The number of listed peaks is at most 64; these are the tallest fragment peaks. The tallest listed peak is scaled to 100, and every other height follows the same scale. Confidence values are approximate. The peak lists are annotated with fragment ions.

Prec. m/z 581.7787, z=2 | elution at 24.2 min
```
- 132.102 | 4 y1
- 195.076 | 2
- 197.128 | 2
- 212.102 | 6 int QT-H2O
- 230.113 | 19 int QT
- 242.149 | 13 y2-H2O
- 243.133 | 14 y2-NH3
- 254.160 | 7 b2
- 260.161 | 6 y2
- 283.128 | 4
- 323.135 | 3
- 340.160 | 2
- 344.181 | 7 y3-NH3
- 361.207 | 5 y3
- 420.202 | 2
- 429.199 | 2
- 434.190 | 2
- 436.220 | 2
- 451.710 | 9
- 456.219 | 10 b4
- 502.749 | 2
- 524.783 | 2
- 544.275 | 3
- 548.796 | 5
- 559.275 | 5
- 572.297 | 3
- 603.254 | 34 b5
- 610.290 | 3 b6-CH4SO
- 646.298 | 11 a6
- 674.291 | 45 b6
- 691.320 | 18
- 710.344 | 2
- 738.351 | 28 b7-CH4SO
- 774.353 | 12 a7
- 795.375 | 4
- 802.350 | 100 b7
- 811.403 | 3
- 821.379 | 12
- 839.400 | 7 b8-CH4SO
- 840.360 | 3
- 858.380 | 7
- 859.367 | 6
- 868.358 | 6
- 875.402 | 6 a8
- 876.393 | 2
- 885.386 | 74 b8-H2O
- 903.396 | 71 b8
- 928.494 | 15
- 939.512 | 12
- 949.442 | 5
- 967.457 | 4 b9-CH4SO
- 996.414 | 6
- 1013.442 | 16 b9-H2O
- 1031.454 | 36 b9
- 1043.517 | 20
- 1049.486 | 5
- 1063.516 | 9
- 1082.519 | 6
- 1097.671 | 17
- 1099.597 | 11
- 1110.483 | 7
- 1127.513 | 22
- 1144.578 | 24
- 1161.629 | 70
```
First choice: RPSDM[+15.9949]AQTQL
Confidence: near certain, 99%
Not ruled out: none
Molecular formula: C46H79N15O18S
Theoretical neutral mass: 1161.5448 Da
Precursor error: -1.7 ppm
Cleavages seen: 7 of 9
Observed mass: 1161.543 Da

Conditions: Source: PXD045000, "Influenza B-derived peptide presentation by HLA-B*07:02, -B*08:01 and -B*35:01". This sample is of Homo sapiens origin. Sample conditions: strain: C1R.B*07:02; material: B-lymphoblastoid cells; genotype: transfected with HLA-B*07:02; treatment: uninfected; extract: HLA class I peptides immunopurified with W6/32 antibody; fraction: pool 1. No protease was added before measurement. MS instrument: Q Exactive.